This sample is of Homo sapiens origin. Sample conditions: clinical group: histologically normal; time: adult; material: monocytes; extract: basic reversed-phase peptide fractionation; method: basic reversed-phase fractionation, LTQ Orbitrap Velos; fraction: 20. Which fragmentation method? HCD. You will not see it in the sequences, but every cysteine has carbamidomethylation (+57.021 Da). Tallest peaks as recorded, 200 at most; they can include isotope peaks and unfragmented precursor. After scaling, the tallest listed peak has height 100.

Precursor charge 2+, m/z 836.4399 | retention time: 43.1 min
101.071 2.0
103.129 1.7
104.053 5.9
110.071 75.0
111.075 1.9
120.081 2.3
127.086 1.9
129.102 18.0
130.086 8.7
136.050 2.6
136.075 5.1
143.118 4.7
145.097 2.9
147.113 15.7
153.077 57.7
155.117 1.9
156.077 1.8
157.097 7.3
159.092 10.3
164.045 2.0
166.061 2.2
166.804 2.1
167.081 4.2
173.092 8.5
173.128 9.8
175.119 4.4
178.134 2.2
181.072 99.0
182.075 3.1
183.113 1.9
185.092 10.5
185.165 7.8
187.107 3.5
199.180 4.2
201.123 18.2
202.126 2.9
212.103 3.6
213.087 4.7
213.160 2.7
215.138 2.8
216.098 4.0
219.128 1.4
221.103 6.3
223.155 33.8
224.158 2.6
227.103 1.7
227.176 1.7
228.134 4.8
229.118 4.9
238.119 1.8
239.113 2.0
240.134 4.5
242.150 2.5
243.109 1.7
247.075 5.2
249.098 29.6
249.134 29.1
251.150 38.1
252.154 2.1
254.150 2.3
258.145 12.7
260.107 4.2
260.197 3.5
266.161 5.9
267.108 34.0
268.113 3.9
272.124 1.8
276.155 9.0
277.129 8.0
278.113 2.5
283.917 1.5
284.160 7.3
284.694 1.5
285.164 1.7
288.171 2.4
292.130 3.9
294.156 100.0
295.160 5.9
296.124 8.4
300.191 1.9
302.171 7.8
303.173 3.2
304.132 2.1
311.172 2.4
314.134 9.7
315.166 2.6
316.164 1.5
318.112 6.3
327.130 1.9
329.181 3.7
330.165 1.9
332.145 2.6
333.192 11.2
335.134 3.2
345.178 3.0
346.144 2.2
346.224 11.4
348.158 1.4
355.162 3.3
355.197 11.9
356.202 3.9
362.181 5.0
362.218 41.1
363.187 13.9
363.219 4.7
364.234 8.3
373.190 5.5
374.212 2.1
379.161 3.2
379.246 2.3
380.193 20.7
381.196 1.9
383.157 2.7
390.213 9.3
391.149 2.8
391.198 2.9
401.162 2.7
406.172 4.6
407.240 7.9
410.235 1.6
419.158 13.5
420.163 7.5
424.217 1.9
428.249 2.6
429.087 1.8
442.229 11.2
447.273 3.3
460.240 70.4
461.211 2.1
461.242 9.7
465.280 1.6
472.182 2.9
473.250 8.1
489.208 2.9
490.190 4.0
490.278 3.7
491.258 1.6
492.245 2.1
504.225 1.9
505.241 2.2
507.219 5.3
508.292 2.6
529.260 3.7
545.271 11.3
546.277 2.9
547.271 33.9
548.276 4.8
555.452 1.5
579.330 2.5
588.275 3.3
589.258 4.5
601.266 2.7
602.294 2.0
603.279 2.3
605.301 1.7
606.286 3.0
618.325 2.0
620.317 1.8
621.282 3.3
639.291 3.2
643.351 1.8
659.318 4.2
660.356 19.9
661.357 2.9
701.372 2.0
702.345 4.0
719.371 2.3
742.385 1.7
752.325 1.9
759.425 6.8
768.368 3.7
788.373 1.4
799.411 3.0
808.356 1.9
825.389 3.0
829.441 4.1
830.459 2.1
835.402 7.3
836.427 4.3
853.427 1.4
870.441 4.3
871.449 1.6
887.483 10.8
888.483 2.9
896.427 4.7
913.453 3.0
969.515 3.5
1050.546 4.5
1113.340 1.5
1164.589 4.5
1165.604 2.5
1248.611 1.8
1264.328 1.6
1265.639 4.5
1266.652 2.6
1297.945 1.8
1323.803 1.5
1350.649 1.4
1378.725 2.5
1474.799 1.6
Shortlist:
  (+43.01)-HLITNYGAVLSPSEK (confidence 99%)
PTMs: carbamylation on the N-terminus; Molecular formula: C74H118N20O24; Precursor error: +1.5 ppm; Share of listed intensity explained: 55%; Order not fixed by the main ion series: none
Peak identities: imm H at 110.071, imm H 13C at 111.075, y1-H2O at 129.102, y1-NH3 at 130.086, imm Y at 136.075, y1 at 147.113, a1 at 153.077, int SP-CO at 157.097, int SP-H2O at 167.081, int LS-CO at 173.128, b1 at 181.072, b1 13C at 182.075, int LS-H2O at 183.113, int SP at 185.092, int VL-CO at 185.165, int LI-CO at 199.180, int LS at 201.123, int LS 13C at 202.126, int VL at 213.160, int IT at 215.138, int TN at 216.098, int LI at 227.176, int GAV at 228.134, y2-H2O at 258.145, a2 at 266.161, int SPS at 272.124, y2 at 276.155, int NY at 278.113, int YGA at 292.130, b2 at 294.156, b2 13C at 295.160, int PSE-H2O at 296.124, int VLS at 300.191, int ITN-H2O at 311.172, int PSE at 314.134, int ITN at 329.181, int NYG at 335.134, y3-H2O at 345.178, y3 at 363.187, int TNY at 379.161, a3 at 379.246, int YGAV at 391.198, int NYGA at 406.172, b3 at 407.240, y4-H2O at 442.229, y4 at 460.240, y4 13C at 461.242, b4-H2O at 490.278, int ITNY at 492.245, b4 at 508.292, y5-H2O at 529.260, y5 at 547.271, y5 13C at 548.276, b5-NH3 at 605.301, y6 at 660.356, y6 13C at 661.357, y7 at 759.425, b6-NH3 at 768.368, b7-NH3 at 825.389, y8 at 830.459, y9 at 887.483, y9 13C at 888.483, b8-NH3 at 896.427, b8 at 913.453, y10 at 1050.546, y11 at 1164.589, y12-NH3 at 1248.611, y12 at 1265.639, y12 13C at 1266.652, y13 at 1378.725